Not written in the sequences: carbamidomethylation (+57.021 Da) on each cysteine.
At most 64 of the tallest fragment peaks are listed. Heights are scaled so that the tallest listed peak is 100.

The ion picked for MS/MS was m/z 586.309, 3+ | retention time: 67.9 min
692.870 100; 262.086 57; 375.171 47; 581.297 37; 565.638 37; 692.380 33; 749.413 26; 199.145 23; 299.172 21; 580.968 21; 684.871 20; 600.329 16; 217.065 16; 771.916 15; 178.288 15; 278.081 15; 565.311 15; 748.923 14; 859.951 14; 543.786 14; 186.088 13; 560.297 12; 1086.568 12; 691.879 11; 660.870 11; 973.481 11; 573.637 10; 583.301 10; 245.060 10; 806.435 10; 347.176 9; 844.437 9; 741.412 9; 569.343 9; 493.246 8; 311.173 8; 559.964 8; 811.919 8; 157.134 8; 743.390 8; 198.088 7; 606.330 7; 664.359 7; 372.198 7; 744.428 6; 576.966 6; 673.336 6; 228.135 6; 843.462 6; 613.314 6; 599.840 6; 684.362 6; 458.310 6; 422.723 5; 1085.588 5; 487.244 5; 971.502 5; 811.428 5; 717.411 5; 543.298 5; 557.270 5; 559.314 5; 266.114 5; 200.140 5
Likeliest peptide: no peptide assigned
Measured neutral mass: 1755.905 Da

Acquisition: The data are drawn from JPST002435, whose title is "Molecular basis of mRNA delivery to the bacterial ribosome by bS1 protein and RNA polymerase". Taxonomy: Escherichia coli. Recorded for this sample: fraction: peptide SEC fraction 9. Proteins were digested with trypsin. Peptides were fragmented with HCD and the spectra were recorded on Orbitrap Fusion Lumos.